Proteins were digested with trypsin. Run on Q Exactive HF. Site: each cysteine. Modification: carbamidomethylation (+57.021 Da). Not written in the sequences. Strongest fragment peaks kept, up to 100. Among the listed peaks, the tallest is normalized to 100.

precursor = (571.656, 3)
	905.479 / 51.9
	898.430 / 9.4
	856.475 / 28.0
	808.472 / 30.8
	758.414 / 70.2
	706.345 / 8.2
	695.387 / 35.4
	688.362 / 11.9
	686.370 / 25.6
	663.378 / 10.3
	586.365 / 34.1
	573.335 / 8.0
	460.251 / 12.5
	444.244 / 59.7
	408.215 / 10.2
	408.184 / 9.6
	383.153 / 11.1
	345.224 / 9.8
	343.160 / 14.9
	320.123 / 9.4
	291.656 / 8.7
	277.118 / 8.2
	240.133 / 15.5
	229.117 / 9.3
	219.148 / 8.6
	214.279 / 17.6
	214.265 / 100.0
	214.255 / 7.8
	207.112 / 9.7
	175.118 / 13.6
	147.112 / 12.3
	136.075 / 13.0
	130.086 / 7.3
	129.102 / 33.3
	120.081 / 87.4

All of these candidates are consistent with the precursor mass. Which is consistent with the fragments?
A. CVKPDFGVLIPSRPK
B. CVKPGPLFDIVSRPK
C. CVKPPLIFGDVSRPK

Choose C, CVKPPLIFGDVSRPK.

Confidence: very strong
Annotated peaks: 120.081 = immonium F, 129.102 = y1-H2O, 130.086 = y1-NH3, 147.112 = y1, 291.656 = b5^2+, 320.123 = int. FGD, 586.365 = y5, 663.378 = y12^2+, 695.387 = b6, 758.414 = y7, 808.472 = b7, 905.479 = y8